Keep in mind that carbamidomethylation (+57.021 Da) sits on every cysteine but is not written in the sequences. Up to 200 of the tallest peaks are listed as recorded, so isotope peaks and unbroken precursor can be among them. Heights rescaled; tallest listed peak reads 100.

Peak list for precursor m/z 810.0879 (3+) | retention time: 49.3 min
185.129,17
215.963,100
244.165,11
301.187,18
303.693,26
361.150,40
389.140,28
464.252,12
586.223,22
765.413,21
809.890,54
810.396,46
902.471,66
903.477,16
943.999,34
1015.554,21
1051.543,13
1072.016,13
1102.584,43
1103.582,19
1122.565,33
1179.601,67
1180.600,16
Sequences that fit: {"IATGEAGGITQHIGAYQIEEGGKK": 0.60}
Neutral mass: 2427.242 Da
Peaks accounted for: 185.13 = b2, 1051.54 = y9, 1122.57 = y10, 1179.60 = y11, 1180.60 = y11 M+1

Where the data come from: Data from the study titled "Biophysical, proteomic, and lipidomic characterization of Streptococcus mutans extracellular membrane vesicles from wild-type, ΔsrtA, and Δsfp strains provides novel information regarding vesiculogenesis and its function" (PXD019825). The sample was prepared from Streptococcus mutans serotype C. The sample: material: cytoplasmic membrane; medium: Terleckyj defined medium; genotype: srtA deletion. Enzyme used for proteolysis: trypsin. The peptides were measured on Q Exactive HF.